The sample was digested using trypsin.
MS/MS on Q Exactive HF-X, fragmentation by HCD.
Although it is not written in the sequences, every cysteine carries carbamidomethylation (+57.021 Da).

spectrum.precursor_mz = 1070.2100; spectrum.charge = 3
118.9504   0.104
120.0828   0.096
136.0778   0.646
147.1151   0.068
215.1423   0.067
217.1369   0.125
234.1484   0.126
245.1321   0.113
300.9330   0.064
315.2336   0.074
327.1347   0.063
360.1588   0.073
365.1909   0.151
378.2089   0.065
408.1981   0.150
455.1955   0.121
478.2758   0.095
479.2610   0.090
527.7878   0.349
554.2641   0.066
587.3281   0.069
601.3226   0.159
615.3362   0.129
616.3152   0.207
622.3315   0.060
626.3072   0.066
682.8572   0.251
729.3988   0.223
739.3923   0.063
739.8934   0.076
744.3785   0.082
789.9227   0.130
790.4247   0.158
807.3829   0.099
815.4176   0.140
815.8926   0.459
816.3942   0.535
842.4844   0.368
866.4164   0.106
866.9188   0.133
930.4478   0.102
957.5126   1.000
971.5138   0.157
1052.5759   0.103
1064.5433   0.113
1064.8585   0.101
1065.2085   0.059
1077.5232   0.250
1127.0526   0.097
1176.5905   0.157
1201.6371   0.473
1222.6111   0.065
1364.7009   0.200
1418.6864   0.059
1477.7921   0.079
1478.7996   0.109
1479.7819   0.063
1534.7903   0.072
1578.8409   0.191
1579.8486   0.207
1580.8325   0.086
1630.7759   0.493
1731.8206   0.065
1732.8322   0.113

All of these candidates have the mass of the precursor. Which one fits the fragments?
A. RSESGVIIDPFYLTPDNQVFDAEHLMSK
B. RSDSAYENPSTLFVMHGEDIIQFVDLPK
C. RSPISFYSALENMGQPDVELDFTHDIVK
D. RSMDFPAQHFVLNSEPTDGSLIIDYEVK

A
Matched fragment ions of the b and y series: 29 for A, 1 for B, 1 for C and 3 for D.

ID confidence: 99%
Ions assigned: 120.0828: immonium F; 136.0778: immonium Y; 147.1151: y(1)+; 215.1423: int. LT; 217.1369: int. PF-CO; 234.1484: y(2)+; 245.1321: int. PF; 327.1347: int. PDN; 360.1588: int. DPF; 365.1909: y(3)+; 378.2089: int. YLT; 408.1981: int. PFY; 455.1955: int. PDNQ; 478.2758: y(4)+; 479.2610: b(9)++; 527.7878: b(10)++; 554.2641: int. PDNQV; 601.3226: b(11)++; 615.3362: y(5)+; 616.3152: b(6)+; 622.3315: int. PFYLT; 682.8572: b(12)++; 729.3988: b(7)+; 739.3923: b(13)++; 739.8934: b(13)++ isotope; 744.3785: y(6)+; 789.9227: b(14)++; 790.4247: b(14)++ isotope; 807.3829: y(14)-NH3++; 815.4176: y(7)+; 815.8926: y(14)++; 816.3942: y(14)++ isotope; 842.4844: b(8)+; 866.4164: y(15)++; 866.9188: y(15)++ isotope; 930.4478: y(8)+; 957.5126: b(9)+; 1077.5232: y(9)+; 1176.5905: y(10)+; 1201.6371: b(11)+; 1364.7009: b(12)+; 1418.6864: y(12)+; 1477.7921: b(13)+; 1478.7996: b(13)+ isotope; 1578.8409: b(14)+; 1579.8486: b(14)+ isotope; 1630.7759: y(14)+; 1731.8206: y(15)+; 1732.8322: y(15)+ isotope